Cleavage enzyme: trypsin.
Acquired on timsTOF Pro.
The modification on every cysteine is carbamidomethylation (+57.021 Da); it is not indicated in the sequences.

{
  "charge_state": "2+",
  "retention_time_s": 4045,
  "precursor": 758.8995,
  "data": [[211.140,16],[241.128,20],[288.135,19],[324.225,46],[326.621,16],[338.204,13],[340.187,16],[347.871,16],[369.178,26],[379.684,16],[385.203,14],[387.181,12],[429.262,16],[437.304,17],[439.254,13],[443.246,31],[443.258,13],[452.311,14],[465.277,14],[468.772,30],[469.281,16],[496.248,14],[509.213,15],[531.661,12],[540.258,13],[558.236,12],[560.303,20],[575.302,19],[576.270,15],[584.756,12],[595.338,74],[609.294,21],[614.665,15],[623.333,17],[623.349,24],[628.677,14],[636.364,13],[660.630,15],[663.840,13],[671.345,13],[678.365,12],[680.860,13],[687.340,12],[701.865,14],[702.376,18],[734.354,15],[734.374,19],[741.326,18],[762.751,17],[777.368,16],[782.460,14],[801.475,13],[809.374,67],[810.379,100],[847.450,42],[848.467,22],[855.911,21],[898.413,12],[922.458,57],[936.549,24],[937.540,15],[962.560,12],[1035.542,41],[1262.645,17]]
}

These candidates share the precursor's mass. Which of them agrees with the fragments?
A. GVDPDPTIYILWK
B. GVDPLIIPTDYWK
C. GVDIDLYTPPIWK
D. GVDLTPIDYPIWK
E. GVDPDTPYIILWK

Answer: B, GVDPLIIPTDYWK.

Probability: 0.99
Assignments: 324.225 = int PLI, 369.178 = b4, 439.254 = int DPLI, 496.248 = y3, 595.338 = b6, 623.349 = y10^2, 680.860 = y11^2, 809.374 = y6, 922.458 = y7, 1035.542 = y8